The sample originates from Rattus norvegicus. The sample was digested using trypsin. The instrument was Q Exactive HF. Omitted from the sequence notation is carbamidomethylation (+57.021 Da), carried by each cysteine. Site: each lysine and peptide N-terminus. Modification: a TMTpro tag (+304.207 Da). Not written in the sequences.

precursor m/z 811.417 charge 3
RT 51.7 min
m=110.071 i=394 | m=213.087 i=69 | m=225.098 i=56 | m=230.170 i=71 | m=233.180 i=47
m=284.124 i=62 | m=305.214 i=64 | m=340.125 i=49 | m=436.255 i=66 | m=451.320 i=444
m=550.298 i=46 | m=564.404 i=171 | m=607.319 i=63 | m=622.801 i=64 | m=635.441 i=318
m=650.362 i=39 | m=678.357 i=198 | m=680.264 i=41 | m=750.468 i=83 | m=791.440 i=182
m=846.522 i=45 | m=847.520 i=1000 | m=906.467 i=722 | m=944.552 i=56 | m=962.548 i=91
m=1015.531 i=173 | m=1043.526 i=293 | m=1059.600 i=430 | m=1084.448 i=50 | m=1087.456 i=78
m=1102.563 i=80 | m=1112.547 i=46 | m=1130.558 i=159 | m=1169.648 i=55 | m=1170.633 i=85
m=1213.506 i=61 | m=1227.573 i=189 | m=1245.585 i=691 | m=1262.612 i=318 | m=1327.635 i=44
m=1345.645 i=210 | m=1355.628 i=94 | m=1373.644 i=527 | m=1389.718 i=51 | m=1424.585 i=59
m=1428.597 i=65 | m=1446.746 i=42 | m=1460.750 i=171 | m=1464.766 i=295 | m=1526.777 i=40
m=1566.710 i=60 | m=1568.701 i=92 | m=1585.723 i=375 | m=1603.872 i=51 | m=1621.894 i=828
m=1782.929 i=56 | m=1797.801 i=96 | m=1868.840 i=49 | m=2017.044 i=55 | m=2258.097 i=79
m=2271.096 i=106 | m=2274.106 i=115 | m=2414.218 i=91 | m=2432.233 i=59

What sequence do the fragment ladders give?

The precursor sits at m/z 811.417 with charge 3+, so the neutral mass is 2431.229 Da.

y ladder, starting at 19.018 for water plus a proton, read from the C-terminus:
y1 451.320: +432.302 = K(+304.21)
y2 564.404: +113.084 = L/I
y3 635.441: +71.037 = A
y4 750.468: +115.027 = D
y5 847.520: +97.052 = P
y6 962.548: +115.028 = D
y7 1059.600: +97.052 = P
y(n) 1389.718: +330.118 = a gap (residues unknown)
y(n) 1526.777: +137.059 = H
Last y ion to whole peptide (MH+): 905.46 = a gap (residues unknown)

For the b series, read from the N-terminus and start from a proton (1.007):
b1 436.255: +435.248 = M with the terminal +304.21
b2 550.298: +114.043 = N
b3 607.319: +57.021 = G
b4 678.357: +71.038 = A
b5 791.440: +113.083 = L/I
b6 906.467: +115.027 = D
b7 1043.526: +137.059 = H
b8 1130.558: +87.032 = S
b9 1245.585: +115.027 = D
b10 1373.644: +128.059 = Q
b12 1585.723: +212.079 = possibly D + P (order not shown)
b14 1797.801: +212.078 = possibly D + P (order not shown)
b15 1868.840: +71.039 = A
MH+ - H2O - last b ion: 545.39 = possibly K(+304.21) + L/I (order not shown)

Result: MNGALDHSDQPDPDAIK, 2431.230 Da (calculated). These steps cannot tell L from I.

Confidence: firm
Marked peaks: 451.32 [y1] | 564.40 [y2] | 635.44 [y3] | 750.47 [y4] | 847.52 [y5] | 962.55 [y6] | 1059.60 [y7] | 1389.72 [y10] | 1526.78 [y11] | 436.26 [b1] | 550.30 [b2] | 607.32 [b3] | 678.36 [b4] | 791.44 [b5] | 906.47 [b6] | 1043.53 [b7] | 1130.56 [b8] | 1245.59 [b9] | 1373.64 [b10] | 1585.72 [b12] | 1797.80 [b14] | 1868.84 [b15] | 1169.65 [y8-H2O] | 1170.63 [y8-NH3] | 1112.55 [b8-H2O] | 1227.57 [b9-H2O] | 1355.63 [b10-H2O] | 1568.70 [b12-NH3] | 650.36 [a4] | 1015.53 [a7] | 1102.56 [a8] | 1345.65 [a10] | 2432.23 [precursor] | 213.09 [internal-PD] | 225.10 [internal-HS] | 284.12 [internal-PDA] | 340.13 [internal-DHS] | 110.07 [imm H] | 305.21 [whole tag]